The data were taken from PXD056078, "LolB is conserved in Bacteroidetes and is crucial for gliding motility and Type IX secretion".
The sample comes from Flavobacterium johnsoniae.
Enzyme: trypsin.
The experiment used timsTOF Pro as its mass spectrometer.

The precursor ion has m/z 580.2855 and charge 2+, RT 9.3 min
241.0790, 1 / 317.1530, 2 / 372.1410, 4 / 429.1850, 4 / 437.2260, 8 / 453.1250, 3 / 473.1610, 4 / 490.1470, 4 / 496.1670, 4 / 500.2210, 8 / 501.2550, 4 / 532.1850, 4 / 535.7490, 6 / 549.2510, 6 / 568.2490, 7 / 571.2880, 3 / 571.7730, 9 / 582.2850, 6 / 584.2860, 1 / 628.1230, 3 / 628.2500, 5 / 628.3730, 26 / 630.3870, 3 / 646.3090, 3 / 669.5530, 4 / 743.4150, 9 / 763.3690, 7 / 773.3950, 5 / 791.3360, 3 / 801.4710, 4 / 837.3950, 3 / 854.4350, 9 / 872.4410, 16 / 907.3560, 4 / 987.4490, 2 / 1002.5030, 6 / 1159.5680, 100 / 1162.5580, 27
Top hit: ASEEDPKVER
Match confidence: 0.90
Other possibilities: nothing close
Elemental formula: C47H78N14O20 | Mass error: +4.1 ppm | Intensity explained: 17% | Backbone bonds with an ion: 2 of 9 | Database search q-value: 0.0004 | Taxon: Flavobacterium johnsoniae | Precursor neutral mass: 1158.556 Da | Residues whose order the peaks leave open: A1-E3, E4-D5, P6-R10
Annotation:
628.3730	y(5)
872.4410	y(7)
854.4350	y(7)-H2O
532.1850	b(5)